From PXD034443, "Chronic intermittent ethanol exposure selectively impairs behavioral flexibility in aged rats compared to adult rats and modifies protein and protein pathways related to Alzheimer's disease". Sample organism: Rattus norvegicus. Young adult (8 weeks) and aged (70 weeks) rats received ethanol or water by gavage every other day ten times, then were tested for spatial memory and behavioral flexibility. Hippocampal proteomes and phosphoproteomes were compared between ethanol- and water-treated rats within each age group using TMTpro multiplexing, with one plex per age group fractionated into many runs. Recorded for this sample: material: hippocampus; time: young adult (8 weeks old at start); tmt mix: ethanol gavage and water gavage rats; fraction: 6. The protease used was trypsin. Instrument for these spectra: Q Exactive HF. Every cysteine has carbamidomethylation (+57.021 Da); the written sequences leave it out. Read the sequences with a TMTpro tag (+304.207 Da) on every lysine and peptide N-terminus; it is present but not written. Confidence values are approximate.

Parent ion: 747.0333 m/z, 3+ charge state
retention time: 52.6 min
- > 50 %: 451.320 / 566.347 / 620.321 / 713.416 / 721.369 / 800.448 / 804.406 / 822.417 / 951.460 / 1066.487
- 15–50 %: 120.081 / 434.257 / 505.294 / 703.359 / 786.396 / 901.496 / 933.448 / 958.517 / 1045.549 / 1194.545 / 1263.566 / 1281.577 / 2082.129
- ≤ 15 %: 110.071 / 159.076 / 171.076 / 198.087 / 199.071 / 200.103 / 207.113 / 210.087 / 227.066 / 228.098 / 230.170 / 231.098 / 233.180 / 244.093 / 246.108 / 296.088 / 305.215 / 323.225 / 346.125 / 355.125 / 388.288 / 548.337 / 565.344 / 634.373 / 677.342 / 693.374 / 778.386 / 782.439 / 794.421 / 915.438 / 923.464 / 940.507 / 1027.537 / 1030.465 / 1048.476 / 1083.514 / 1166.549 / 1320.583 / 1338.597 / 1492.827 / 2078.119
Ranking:
#1 EADTTEDQSGTSFDK: 99%
Modified residues: only the fixed ones
Formula: C81[13C]14H149N19[15N]4O38
Precursor mass error: -0.2 ppm
Matched intensity: 83%
Protein: Sodium/potassium-transporting ATPase subunit alpha-3 (Atp1a3, P06687)
Neutral mass: 2238.078 Da
Cleavage: one end was not made by the enzyme
Ions assigned:
451.320	y1
566.347	y2
713.416	y3
800.448	y4
901.496	y5
958.517	y6
1045.549	y7
434.257	b1
505.294	b2
620.321	b3
721.369	b4
822.417	b5
951.460	b6
1066.487	b7
1194.545	b8
1281.577	b9
1338.597	b10
548.337	y2-H2O
782.439	y4-H2O
940.507	y6-H2O
1027.537	y7-H2O
703.359	b4-H2O
804.406	b5-H2O
933.448	b6-H2O
1048.476	b7-H2O
1263.566	b9-H2O
1320.583	b10-H2O
693.374	a4
794.421	a5
923.464	a6
1166.549	a8
159.076	int. GT
228.098	int. SGT-H2O
231.098	int. TE
244.093	int. DQ
246.108	int. SGT
346.125	int. TED
120.081	immonium F
305.215	cleaved tag